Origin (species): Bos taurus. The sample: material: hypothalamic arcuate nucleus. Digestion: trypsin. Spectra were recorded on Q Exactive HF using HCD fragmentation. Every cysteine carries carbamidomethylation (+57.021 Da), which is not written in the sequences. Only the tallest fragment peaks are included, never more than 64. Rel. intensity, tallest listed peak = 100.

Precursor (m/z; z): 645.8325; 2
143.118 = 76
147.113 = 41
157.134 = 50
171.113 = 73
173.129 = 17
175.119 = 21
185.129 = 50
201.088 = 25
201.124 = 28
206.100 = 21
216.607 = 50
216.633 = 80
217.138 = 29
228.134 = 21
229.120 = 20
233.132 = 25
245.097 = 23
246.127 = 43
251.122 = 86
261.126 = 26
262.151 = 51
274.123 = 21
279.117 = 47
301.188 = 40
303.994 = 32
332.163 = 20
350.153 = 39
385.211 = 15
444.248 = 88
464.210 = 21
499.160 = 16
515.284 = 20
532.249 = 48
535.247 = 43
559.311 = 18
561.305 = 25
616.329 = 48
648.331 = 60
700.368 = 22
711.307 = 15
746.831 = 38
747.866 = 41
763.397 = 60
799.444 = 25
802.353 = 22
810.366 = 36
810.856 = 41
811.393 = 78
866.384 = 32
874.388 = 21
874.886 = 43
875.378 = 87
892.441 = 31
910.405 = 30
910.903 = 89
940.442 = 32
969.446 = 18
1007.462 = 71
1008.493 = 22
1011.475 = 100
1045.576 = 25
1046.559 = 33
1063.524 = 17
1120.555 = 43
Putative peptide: AVLDEFTAPAEK
Est. probability: 99%
Calculated mass: 1289.6503 Da | Precursor mass error: +0.1 ppm | Explained intensity: 22% | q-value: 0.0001 | Protein's organism: Bos taurus | Neutral mass: 1289.650 Da | Residues whose order the peaks leave open: A1-V2, P9-E11
Peak labels:
  143.118 a2
  147.113 y1
  171.113 b2
  444.248 y4
  515.284 y5
  616.329 y6
  763.397 y7
  892.441 y8
  1007.462 y9
  1120.555 y10